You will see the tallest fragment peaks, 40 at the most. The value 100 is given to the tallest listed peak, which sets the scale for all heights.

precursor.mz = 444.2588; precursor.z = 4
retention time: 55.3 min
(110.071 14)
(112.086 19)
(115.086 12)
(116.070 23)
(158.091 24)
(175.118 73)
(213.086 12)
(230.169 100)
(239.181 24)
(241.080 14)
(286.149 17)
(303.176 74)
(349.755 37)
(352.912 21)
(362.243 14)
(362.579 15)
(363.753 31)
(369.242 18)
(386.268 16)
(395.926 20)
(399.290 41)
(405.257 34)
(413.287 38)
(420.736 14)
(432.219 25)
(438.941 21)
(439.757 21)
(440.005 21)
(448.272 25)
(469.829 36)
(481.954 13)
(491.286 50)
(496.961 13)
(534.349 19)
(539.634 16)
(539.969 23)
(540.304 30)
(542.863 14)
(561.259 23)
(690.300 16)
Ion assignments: 175.118 (y1), 303.176 (y2), 432.219 (y3), 561.259 (y4), 690.300 (y5), 386.268 (b1), 542.863 (b5^2), 362.243 (b5^3), 405.257 (b6^3), 448.272 (b7^3), 491.286 (b8^3), 158.091 (y1-17), 286.149 (y2-17), 363.753 (b2-17^2), 413.287 (b3-17^2), 469.829 (b4-17^2), 534.349 (b5-17^2), 439.757 (precursor-18^4), 440.005 (precursor-17^4), 112.086 (imm(R-17)), 230.169 (intact tag), 362.579 (b5^3 13C)
Candidates, best first:
* [TMT6plex]-RK[TMT6plex]VLEEEEQR (very strong, 99%)
Modifications: a TMT 6/10/11-plex tag on the N-terminus and a TMT 6/10/11-plex tag on K2
Monoisotopic mass: 1773.0150 Da
Error: -5.0 ppm
Bond coverage: 6 of 9
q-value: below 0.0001
Measured neutral mass: 1773.006 Da

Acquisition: The study covers Mus musculus and Rattus norvegicus. The protease used was trypsin. Instrument | Q Exactive HF.